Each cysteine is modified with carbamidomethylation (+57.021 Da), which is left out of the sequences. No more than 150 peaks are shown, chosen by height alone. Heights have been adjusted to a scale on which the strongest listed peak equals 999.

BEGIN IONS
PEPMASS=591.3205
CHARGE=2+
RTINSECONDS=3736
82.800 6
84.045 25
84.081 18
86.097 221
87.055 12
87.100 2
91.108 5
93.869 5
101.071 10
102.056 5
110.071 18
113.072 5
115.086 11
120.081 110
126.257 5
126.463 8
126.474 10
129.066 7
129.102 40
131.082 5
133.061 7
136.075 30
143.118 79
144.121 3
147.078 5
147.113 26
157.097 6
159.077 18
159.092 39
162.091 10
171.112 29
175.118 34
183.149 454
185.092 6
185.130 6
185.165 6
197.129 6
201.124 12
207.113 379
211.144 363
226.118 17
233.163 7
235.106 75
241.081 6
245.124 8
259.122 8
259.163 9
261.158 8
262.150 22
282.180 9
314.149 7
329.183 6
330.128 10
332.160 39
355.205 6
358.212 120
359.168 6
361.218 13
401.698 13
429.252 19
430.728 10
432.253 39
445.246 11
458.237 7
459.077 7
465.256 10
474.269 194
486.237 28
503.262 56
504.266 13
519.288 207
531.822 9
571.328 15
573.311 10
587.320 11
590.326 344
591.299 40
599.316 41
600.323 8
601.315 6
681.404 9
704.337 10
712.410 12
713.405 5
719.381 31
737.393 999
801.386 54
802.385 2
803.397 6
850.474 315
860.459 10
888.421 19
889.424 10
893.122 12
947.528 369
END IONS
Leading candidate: SFPLFASAVSR
Probability: 0.99
PTMs: none
Chemical formula: C55H84N14O15
Mass error: +2.0 ppm
Bond coverage: 8 of 10
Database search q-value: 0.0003
Residues whose order the peaks leave open: S1-F2, F5-A6
Annotated peaks:
- y1, 175.12
- y2, 262.15
- y3, 361.22
- y4, 432.25
- y5, 519.29
- y7, 737.39
- y8, 850.47
- y9, 947.53
- y9++, 474.27
- b2, 235.11
- b3, 332.16
- b4, 445.25
- y2-NH3, 245.12
- y7-H2O, 719.38
- b3-H2O, 314.15
- a2, 207.11
- int(AS-CO), 131.08
- int(AV-CO), 143.12
- int(AS), 159.08
- int(AV), 171.11
- int(PL-CO), 183.15
- int(PL), 211.14
- int(LF-CO), 233.16
- int(LF), 261.16
- int(ASAV), 329.18
- int(FPL), 358.21
- int(PLFA), 429.25
- int(PLFASA), 587.32
- imm L/I, 86.10
- imm F, 120.08
- imm L/I isotope, 87.10
- int(AV-CO) isotope, 144.12

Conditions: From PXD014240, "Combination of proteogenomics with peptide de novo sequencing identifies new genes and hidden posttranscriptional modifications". The sample was prepared from Sordaria macrospora. Conditions of this sample: strain: R19027 (wild type); genotype: wild type; genome: PRJNA391581; material: mycelium; time: 7 days; medium: BMM liquid medium; method: trypsin digestion, pH 8. The digest was prepared with trypsin.